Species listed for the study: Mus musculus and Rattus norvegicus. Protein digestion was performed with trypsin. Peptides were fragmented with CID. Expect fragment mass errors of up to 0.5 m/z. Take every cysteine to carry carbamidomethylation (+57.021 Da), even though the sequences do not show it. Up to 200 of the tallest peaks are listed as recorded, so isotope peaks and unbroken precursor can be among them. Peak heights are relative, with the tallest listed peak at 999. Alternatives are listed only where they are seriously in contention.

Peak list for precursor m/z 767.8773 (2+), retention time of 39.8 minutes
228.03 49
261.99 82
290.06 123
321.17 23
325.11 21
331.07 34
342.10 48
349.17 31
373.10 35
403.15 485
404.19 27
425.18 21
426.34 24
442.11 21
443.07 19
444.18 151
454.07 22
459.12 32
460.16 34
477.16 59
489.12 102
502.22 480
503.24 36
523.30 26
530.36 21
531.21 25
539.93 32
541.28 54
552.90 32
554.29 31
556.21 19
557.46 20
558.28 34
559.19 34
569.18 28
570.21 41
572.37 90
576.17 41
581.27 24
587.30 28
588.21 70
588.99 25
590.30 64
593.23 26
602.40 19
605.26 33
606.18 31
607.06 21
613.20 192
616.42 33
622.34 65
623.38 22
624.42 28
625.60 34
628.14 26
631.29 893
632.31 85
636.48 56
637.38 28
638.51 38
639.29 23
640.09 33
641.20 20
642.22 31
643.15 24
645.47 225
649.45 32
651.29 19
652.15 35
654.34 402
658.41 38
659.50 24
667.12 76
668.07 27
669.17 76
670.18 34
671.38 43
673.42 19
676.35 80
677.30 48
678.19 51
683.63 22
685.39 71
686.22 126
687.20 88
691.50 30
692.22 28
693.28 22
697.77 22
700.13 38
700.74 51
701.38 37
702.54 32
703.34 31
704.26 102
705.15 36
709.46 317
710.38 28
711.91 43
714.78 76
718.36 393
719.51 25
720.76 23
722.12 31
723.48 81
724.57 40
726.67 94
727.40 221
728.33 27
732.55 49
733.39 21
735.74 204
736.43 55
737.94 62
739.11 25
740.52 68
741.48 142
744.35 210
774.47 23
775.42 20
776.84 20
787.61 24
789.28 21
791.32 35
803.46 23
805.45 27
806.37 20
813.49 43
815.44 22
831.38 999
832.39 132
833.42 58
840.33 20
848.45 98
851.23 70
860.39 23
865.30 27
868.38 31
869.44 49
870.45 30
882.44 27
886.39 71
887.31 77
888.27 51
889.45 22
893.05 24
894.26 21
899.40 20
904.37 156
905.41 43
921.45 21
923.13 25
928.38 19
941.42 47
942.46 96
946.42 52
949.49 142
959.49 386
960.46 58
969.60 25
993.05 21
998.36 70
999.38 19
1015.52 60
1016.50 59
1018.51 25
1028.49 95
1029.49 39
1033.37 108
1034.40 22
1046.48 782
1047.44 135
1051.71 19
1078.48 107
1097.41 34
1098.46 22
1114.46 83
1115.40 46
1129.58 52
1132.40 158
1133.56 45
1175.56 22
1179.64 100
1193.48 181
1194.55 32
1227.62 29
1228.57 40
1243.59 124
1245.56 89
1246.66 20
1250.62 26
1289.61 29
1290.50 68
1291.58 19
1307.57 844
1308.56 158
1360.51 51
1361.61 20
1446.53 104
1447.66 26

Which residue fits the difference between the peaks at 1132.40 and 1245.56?
The peaks are 113.16 apart, matching leucine or isoleucine (L/I) with residue mass 113.08.

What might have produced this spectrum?
VQNM(ox)SQSIEVLDR - near certain

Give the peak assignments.
228.03	b2+
290.06	y2+
325.11	b3-NH3+
342.10	b3+
403.15	y3+
404.19	y3+ iso1
489.12	b4+
502.22	y4+
503.24	y4+ iso1
576.17	b5+
613.20	y5-H2O+
631.29	y5+
632.31	y5+ iso1
645.47	y11-H2O++
654.34	y11++
686.22	b6-H2O+
704.26	b6+
705.15	b6+ iso1
709.46	y12-H2O++
718.36	y12++
727.40	y6-NH3+
728.33	y6-NH3+ iso1
744.35	y6+
791.32	b7+
831.38	y7+
832.39	y7+ iso1
886.39	b8-H2O+
887.31	b8-NH3+
888.27	b8-NH3+ iso1
904.37	b8+
905.41	b8+ iso1
941.42	y8-H2O+
942.46	y8-NH3+
959.49	y8+
960.46	y8+ iso1
1028.49	y9-H2O+
1033.37	b9+
1034.40	b9+ iso1
1046.48	y9+
1047.44	y9+ iso1
1114.46	b10-H2O+
1132.40	b10+
1133.56	b10+ iso1
1193.48	y10+
1194.55	y10+ iso1
1228.57	b11-NH3+
1245.56	b11+
1246.66	b11+ iso1
1290.50	y11-NH3+
1291.58	y11-NH3+ iso1
1307.57	y11+
1308.56	y11+ iso1
1360.51	b12+
1361.61	b12+ iso1

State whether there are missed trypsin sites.
The peptide contains none.

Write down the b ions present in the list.
b2, b3, b4, b5, b6, b7, b8, b9, b10, b11 and b12.

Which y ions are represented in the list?
y2, y3, y4, y5, y6, y7, y8, y9, y10, y11 and y12.

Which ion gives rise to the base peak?
The peak at m/z 831.38 comes from y7+, that is, the last 7 residues (SIEVLDR), charge 1+.